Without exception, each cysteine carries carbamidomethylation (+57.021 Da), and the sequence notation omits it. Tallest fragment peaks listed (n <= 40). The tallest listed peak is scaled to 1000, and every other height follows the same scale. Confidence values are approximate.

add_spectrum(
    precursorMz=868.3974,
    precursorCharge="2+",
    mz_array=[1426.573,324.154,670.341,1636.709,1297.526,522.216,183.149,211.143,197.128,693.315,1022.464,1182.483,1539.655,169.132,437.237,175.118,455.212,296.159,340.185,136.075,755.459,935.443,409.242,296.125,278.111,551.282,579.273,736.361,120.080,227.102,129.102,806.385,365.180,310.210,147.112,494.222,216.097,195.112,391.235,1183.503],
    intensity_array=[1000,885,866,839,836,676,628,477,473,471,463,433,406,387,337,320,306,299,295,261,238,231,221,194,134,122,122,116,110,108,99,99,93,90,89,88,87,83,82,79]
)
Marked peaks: 169.132 = a2+, 175.118 = y1+, 183.149 = int PL-CO, 197.128 = b2+, 211.143 = int PL, 310.210 = b3+, 340.185 = int PLE, 455.212 = int PLED, 579.273 = y4+, 693.315 = y5+, 935.443 = y7+, 1022.464 = y8+, 1297.526 = y10+, 1426.573 = y11+, 1539.655 = y12+, 1636.709 = y13+
Interpretation: VPLEDCSEINCMIR, probability 99%
Calculated mass: 1734.7739 Da | Error: +3.6 ppm | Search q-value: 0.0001 | Protein: DENN domain-containing protein 3 (DENND3, A2RUS2) | Taxon: Homo sapiens | Precursor neutral mass: 1734.780 Da | Order taken from the database: D5-C6, E8-I9, C11-I13

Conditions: The sample analysed here came from Homo sapiens. The protease used was trypsin. Note that the instrument was Q Exactive. Multiply charged fragments may be listed at their singly charged m/z, since the data were charge-deconvoluted.